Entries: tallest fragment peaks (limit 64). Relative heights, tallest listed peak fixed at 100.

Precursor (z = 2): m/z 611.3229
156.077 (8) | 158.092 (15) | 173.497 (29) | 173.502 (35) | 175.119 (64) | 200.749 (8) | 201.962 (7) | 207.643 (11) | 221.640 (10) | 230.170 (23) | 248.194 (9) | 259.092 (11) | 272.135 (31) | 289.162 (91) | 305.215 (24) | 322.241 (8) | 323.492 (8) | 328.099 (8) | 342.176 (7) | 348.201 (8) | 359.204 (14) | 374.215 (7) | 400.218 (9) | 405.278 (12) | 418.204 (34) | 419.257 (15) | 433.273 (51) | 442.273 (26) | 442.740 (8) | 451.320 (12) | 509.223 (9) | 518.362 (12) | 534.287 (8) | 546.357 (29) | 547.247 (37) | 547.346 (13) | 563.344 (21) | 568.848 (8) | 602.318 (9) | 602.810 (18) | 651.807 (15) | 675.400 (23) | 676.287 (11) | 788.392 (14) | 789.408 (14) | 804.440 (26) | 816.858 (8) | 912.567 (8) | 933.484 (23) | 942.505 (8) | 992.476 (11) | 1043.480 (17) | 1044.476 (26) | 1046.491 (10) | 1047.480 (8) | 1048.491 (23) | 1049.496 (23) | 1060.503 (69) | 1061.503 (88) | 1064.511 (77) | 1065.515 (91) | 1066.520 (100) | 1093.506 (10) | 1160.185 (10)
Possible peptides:
- [TMTpro]-QIEEENR [0.50]
- [TMTpro]-QLEEENR [0.50]
I/L variants: identical fragment masses.
Peak labels for the first candidate: y1-NH3+ (158.092) | y1+ (175.119) | y2-NH3+ (272.135) | y2+ (289.162) | cleaved tag (305.215) | a1+ (405.278) | y3+ (418.204) | b1+ (433.273) | a2+ (518.362) | b2+ (546.357) | y4+ (547.247) | precursor-H2O++ (602.318) | precursor-NH3++ (602.810) | b3+ (675.400) | y5+ (676.287) | b4+ (804.440) | b5+ (933.484)

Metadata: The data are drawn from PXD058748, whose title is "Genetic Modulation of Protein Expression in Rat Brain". The sample was taken from Rattus norvegicus. Conditions of this sample: material: whole brain. Proteolysis was carried out with trypsin. The mass spectrometer used was Orbitrap Fusion, with HCD as the fragmentation method.